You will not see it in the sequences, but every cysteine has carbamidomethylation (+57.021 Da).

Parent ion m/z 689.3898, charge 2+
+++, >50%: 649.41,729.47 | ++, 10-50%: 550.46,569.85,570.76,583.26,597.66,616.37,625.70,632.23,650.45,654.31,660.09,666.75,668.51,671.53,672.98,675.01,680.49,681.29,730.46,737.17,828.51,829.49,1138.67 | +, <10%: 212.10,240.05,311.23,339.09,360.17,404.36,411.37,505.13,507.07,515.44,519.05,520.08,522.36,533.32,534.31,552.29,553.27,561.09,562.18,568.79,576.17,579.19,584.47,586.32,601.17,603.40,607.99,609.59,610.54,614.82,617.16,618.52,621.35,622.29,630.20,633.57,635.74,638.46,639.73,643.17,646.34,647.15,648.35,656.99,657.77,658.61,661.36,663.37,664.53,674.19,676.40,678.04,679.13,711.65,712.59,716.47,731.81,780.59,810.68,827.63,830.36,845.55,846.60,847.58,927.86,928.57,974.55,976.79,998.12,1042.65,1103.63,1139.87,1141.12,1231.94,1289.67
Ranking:
1. [Gln->pyro-Glu]-QKPNVVPVEKEK | 99%
Modifications: cyclisation to pyroglutamate on the N-terminus | Calculated mass: 1376.7664 Da | Mass error: -1.0 ppm | Intensity explained: 41% | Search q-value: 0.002 | Protein match: Tyrosine-protein kinase JAK1 (Jak1, P52332) | Position in protein: 326-337 | Species: Mus musculus | Stretches of unproven order: Q1-K2, P3-V5, P7-V8, K10-E11
Fragment matches: 729.47 y6, 649.41 b6, 569.85 y10 2+, 730.46 y6 iso1, 828.51 y7, 680.49 precursor-H2O 2+, 650.45 b6 iso1, 632.23 y5 or b6-NH3, 550.46 b5, 616.37 b11 2+, 1138.67 y10, 829.49 y7 iso1, 974.55 b9, 533.32 y4 or b5-NH3, 1139.87 y10 iso1, 404.36 y3, 522.36 a5, 212.10 a2, 845.55 b8

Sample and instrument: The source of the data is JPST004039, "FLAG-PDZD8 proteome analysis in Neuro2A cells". The sample analysed here came from Mus musculus. Anti-FLAG immunoprecipitation from whole-cell extracts, SDS-PAGE with silver staining, shotgun LC-MS/MS on an LTQ Orbitrap. The sample: strain: Neuro2A; material: cells; extract: anti-FLAG immunoprecipitate. Proteolysis: trypsin. Spectra were acquired on LTQ Orbitrap. Fragment m/z values are accurate only to about 0.5.